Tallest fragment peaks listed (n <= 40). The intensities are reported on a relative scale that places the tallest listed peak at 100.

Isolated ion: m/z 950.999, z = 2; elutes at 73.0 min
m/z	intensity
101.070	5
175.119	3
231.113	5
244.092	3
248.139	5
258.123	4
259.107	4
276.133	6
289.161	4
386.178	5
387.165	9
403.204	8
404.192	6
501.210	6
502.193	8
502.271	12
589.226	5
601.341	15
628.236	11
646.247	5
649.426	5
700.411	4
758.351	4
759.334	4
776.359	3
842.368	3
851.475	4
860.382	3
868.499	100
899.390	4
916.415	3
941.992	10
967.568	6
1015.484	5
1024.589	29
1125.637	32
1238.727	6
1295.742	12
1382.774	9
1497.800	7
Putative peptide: QFQDSGLTGVPAVVVNNR 99%
Mods: none
Formula: C82H133N25O27
Monoisotopic mass: 1899.9803 Da
Share of listed intensity explained: 93%
Backbone bonds with an ion: 15 of 17
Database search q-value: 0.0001
Source protein: Thiol:disulfide interchange protein DsbA (dsbA, P32557)
Protein's organism: Vibrio cholerae
Fragment ions: a1 101.070; y1 175.119; int(QD) 244.092; a2 248.139; b2-H2O 258.123; b2-NH3 259.107; b2 276.133; y2 289.161; b3-H2O 386.178; b3-NH3 387.165; y3 403.204; b3 404.192; b4-H2O 501.210; b4-NH3 502.193; y4 502.271; b5-NH3 589.226; y5 601.341; b6-NH3 646.247; y6 700.411; b7-H2O 758.351; b7-NH3 759.334; b7 776.359; y8-NH3 851.475; b8-NH3 860.382; y8 868.499; b9-H2O 916.415; p-H2O^2+ 941.992; y9 967.568; b10-H2O 1015.484; y10 1024.589; y11 1125.637; y12 1238.727; y13 1295.742; y14 1382.774; y15 1497.800

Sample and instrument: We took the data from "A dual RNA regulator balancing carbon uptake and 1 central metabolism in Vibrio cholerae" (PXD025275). Taxonomy: Vibrio cholerae O1 biovar El Tor str. N16961. Co-immunoprecipitation proteomics to identify proteins binding the small protein VcdP in Vibrio cholerae. Wild-type cells carrying an empty vector control or a SPA-tagged VcdP over-expression plasmid were pulled down with anti-FLAG antibody, in three replicates each. Recorded for this sample: material: cell lysate immunoprecipitate; genotype: wild type with empty vector control; treatment: anti-FLAG pull-down; medium: LB; time: mid-log phase. The sample was digested using trypsin. The mass spectrometer used was Q Exactive Plus, with HCD as the fragmentation method.